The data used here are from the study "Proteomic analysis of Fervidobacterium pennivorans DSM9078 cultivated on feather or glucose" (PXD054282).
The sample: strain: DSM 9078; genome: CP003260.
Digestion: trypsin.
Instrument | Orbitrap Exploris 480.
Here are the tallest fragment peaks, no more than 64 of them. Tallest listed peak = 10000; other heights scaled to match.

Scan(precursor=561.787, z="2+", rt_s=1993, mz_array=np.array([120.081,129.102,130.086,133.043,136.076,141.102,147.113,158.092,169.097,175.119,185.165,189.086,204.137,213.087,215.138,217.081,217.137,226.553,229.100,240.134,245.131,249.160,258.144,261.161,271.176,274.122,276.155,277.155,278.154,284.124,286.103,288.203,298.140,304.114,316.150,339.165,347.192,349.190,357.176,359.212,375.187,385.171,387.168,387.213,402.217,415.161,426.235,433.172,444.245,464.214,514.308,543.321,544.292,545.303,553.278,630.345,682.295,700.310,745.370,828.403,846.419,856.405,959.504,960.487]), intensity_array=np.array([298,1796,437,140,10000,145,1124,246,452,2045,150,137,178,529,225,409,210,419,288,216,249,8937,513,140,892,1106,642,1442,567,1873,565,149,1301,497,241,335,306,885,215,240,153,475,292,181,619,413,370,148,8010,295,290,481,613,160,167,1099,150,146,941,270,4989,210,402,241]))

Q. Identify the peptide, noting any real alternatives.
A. YITDSVPAEK - near certain

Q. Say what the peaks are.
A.
y1-H2O 129.10
y1-NH3 130.09
imm Y 136.08
int. PA-CO 141.10
y1 147.11
int. PA 169.10
int. TD-CO 189.09
int. IT 215.14
int. TD 217.08
a2 249.16
y2-H2O 258.14
y2 276.16
b2 277.16
int. TDS-H2O 286.10
int. PAE 298.14
int. TDS 304.11
y3 347.19
y4-H2O 426.24
y4 444.25
prec-NH3 2+ 553.28
y6 630.35
y7 745.37
y8-H2O 828.40
y8 846.42
y9 959.50

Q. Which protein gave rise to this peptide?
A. NADPH-dependent glutamate synthase beta chain-like oxidoreductase (Ferpe_2010, H9UEW4), residues 279 to 288.